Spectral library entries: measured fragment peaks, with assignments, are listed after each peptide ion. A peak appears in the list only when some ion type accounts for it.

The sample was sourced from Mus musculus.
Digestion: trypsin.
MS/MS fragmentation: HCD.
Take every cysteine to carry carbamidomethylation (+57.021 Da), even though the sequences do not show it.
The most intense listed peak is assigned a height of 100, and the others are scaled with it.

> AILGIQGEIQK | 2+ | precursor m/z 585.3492
* 101.071 16 Q immonium
* 102.055 9 E immonium
* 129.102 43 y1-H2O
* 143.118 13 LG-CO internal
* 147.113 15 y1
* 157.133 100 a2
* 171.113 14 LG internal
* 185.128 61 b2
* 242.150 23 IQ internal
* 258.144 11 y2-NH3
* 275.171 12 y2
* 355.233 16 b4
* 388.255 16 y3
* 574.319 33 y5
* 685.352 19 y6-NH3
* 702.377 25 y6
* 815.461 10 y7
* 872.483 50 y8
* 985.567 23 y9
Confidence: 0.99

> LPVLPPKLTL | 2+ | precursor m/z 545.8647
* 132.102 5 y1
* 169.133 35 PV-CO internal
* 183.149 19 a2
* 197.128 46 PV internal
* 211.143 30 b2
* 215.138 5 y2-H2O
* 226.154 6 PK internal
* 233.149 8 y2
* 292.201 3 b3-H2O
* 310.211 46 b3
* 323.207 14 PPK internal
* 334.719 5 y6++
* 395.301 7 a4
* 423.295 8 b4
* 436.290 9 LPPK internal
* 489.321 5 y9++
* 537.339 6 PPKLT internal
* 571.380 9 y5
* 650.422 9 y6-H2O
* 668.432 100 y6
* 781.516 19 y7
* 880.585 4 y8
Confidence: 0.99

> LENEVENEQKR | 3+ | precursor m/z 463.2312
* 102.055 48 E immonium
* 175.119 40 y1
* 215.139 100 a2
* 216.098 29 EN-CO internal
* 226.082 36 EN-H2O internal
* 243.134 40 b2
* 244.093 64 EN internal
* 343.161 20 NEV internal
* 393.200 16 y6-H2O++
* 431.273 21 y3
* 451.738 35 y7++
* 507.255 21 y8-H2O++
* 516.260 14 y8++
* 560.316 14 y4
* 564.768 14 y9-NH3++
* 573.281 39 y9++
* 628.797 20 y10-H2O++
* 637.801 18 y10++
* 674.358 45 y5
* 785.390 15 y6-H2O
* 786.375 14 y6-NH3
* 803.401 81 y6
* 902.469 47 y7
Confidence: 0.99

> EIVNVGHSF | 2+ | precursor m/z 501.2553
* 102.055 12 a1
* 110.072 38 H immonium
* 120.081 18 F immonium
* 167.093 14 GH-CO internal
* 186.124 8 VN-CO internal
* 195.087 49 GH internal
* 214.118 21 VN internal
* 215.139 100 a2
* 225.123 12 b2-H2O
* 243.134 28 b2
* 282.119 10 GHS internal
* 372.165 9 y3-H2O
* 390.177 16 y3
* 408.199 9 NVGH internal
* 429.188 13 y4-H2O
* 447.198 24 y4
* 546.267 14 y5
* 643.283 10 y6-NH3
* 660.309 18 y6
* 759.378 15 y7
Confidence: 0.99